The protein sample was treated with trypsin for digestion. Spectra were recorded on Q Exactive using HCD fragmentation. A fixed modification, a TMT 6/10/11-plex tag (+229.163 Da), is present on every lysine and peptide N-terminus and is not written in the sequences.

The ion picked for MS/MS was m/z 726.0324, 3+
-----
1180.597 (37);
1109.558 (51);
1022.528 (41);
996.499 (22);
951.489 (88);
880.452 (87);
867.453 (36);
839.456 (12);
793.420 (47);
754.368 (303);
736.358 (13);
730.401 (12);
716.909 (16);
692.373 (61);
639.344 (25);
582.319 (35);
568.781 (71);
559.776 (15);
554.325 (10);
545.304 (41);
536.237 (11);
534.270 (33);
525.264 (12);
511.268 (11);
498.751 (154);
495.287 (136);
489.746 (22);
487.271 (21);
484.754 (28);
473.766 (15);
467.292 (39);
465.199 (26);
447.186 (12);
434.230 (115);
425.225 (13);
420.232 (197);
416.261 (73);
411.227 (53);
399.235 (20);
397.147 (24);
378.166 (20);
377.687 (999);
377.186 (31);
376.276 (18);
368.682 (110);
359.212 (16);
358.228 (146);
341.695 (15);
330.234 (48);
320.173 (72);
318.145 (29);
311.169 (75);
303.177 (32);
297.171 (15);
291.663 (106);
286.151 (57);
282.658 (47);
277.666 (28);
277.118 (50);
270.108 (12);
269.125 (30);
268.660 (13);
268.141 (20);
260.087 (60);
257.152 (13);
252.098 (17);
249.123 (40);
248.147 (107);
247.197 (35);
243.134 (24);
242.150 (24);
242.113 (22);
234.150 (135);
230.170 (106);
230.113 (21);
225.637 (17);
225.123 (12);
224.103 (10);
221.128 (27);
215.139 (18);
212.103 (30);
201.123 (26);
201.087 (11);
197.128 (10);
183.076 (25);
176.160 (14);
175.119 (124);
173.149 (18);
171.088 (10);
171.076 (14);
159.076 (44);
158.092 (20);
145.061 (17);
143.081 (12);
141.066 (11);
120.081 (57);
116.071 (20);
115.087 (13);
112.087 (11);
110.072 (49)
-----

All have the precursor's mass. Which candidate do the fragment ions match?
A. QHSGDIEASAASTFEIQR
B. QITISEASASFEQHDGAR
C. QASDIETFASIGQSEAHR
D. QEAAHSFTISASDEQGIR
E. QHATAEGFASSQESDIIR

Pick A, QHSGDIEASAASTFEIQR. Ion matches (b and y): 25 for A, 3 for B, 2 for C, 3 for D and 6 for E.

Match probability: 99%
Assignments:
| m/z | ion |
|---|---|
| 110.072 | Imm-H |
| 112.087 | Imm-R-NH3 |
| 115.087 | AA-CO internal |
| 120.081 | Imm-F |
| 141.066 | AS-H2O internal |
| 143.081 | AA internal |
| 145.061 | SG internal |
| 158.092 | y1-NH3 |
| 159.076 | AS internal |
| 175.119 | y1 |
| 183.076 | EA-H2O internal |
| 201.087 | EA internal |
| 212.103 | ASA-H2O internal |
| 215.139 | IE-CO internal |
| 221.128 | TF-CO internal |
| 225.123 | IE-H2O internal |
| 230.113 | ASA internal |
| 230.170 | tag ion |
| 242.150 | IQ internal |
| 243.134 | IE internal |
| 248.147 | b2++ |
| 249.123 | TF internal |
| 260.087 | SGD internal |
| 277.118 | FE internal |
| 282.658 | b3-H2O++ |
| 286.151 | y2-NH3 |
| 291.663 | b3++ |
| 303.177 | y2 |
| 311.169 | b4-H2O++ |
| 320.173 | b4++ |
| 330.234 | a1 |
| 358.228 | b1 |
| 368.682 | b5-H2O++ |
| 377.687 | b5++ |
| 378.166 | TFE internal |
| 397.147 | HSGD internal |
| 399.235 | y3-NH3 |
| 416.261 | y3 |
| 425.225 | b6-H2O++ |
| 434.230 | b6++ |
| 465.199 | STFE internal |
| 467.292 | a2 |
| 489.746 | b7-H2O++ |
| 495.287 | b2 |
| 498.751 | b7++ |
| 525.264 | b8-H2O++ |
| 534.270 | b8++ |
| 545.304 | y4 |
| 554.325 | a3 |
| 568.781 | b9-H2O++ |
| 582.319 | b3 |
| 639.344 | b4 |
| 692.373 | y5 |
| 736.358 | b5-H2O |
| 754.368 | b5 |
| 793.420 | y6 |
| 839.456 | a6 |
| 867.453 | b6 |
| 880.452 | y7 |
| 951.489 | y8 |
| 996.499 | b7 |
| 1022.528 | y9 |
| 1109.558 | y10 |
| 1180.597 | y11 |